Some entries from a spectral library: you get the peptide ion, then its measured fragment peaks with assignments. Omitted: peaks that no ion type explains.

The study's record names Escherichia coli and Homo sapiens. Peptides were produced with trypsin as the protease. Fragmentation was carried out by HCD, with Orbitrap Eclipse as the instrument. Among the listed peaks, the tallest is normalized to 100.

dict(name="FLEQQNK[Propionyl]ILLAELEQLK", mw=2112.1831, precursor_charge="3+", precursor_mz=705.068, peaks=[(120.081, 23, "imm. F"), (147.113, 9, "y1"), (199.180, 13, "internal-IL-CO"), (227.175, 13, "internal-IL"), (233.165, 31, "a2"), (243.134, 9, "internal-LE"), (258.108, 10, "internal-EQ"), (260.197, 11, "y2"), (261.160, 18, "b2"), (314.171, 11, "internal-LAE"), (370.245, 7, "y3-H2O"), (371.193, 13, "internal-LEQ"), (371.229, 9, "y3-NH3"), (388.255, 16, "y3"), (472.746, 58, "b7^2"), (517.298, 25, "y4"), (529.288, 15, "b8^2"), (630.382, 31, "y5"), (646.320, 10, "b5"), (759.424, 46, "y6"), (760.361, 11, "b6"), (830.461, 100, "y7"), (927.458, 15, "b7-NH3"), (943.545, 75, "y8"), (944.482, 41, "b7"), (1040.542, 12, "b8-NH3"), (1056.629, 62, "y9"), (1057.563, 18, "b8"), (1169.713, 11, "y10"), (1170.656, 11, "b9")])
How sure: fairly confident

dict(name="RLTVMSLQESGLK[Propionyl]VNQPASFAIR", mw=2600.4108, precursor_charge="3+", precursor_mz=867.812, peaks=[(175.119, 22, "y1"), (215.139, 11, "internal-LT"), (359.240, 12, "y3"), (601.348, 11, "b5"), (688.378, 30, "b6"), (761.430, 100, "y7"), (801.465, 14, "b7"), (889.488, 18, "y8"), (929.523, 16, "b8"), (986.508, 11, "y9-NH3"), (1003.531, 82, "y9"), (1058.566, 12, "b9"), (1059.569, 13, "b9 13C"), (1102.599, 46, "y10"), (1202.620, 20, "b11"), (1203.621, 22, "b11 13C"), (1286.718, 20, "y11"), (1287.717, 31, "y11 13C"), (1315.706, 29, "b12"), (1499.825, 13, "b13"), (1500.827, 17, "b13 13C")])
How sure: fairly confident